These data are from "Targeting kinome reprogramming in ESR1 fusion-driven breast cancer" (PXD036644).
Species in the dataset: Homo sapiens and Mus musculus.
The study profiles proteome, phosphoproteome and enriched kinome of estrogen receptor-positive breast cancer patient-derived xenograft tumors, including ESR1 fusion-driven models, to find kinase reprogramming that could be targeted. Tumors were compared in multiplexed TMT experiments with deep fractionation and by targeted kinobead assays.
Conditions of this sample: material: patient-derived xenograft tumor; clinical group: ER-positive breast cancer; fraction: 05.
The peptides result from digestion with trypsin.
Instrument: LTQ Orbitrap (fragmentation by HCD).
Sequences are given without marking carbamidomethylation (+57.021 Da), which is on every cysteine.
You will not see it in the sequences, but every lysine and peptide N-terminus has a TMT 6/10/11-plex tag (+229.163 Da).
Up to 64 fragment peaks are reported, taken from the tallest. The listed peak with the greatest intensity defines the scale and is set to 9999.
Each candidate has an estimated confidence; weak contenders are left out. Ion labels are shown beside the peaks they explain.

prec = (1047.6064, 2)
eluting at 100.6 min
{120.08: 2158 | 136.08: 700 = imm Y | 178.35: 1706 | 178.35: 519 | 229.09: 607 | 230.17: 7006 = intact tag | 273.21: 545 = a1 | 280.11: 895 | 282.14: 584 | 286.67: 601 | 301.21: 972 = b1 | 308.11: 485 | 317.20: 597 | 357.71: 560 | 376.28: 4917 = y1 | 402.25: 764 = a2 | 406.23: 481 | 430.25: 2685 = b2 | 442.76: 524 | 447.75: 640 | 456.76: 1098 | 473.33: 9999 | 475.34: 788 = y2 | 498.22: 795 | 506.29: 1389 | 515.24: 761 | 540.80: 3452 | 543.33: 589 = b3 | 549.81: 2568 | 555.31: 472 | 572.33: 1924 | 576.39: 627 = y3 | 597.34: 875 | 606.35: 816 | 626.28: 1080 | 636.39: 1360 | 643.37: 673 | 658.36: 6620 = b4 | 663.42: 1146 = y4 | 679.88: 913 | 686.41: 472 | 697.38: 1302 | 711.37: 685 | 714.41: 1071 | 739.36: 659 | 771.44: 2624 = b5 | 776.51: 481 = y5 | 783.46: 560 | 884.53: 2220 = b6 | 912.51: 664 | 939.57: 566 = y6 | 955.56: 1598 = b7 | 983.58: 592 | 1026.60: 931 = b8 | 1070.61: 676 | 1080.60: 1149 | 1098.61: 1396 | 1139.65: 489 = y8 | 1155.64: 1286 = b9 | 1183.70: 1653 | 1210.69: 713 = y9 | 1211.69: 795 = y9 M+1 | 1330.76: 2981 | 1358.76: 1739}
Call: AEIDILAAEYISTVK
Confidence in the match: 0.99
Lower-ranked matches: none found
Modified residues: only the fixed ones
Formula: C90[13C]8H162N18[15N]2O29
Error: -2.1 ppm
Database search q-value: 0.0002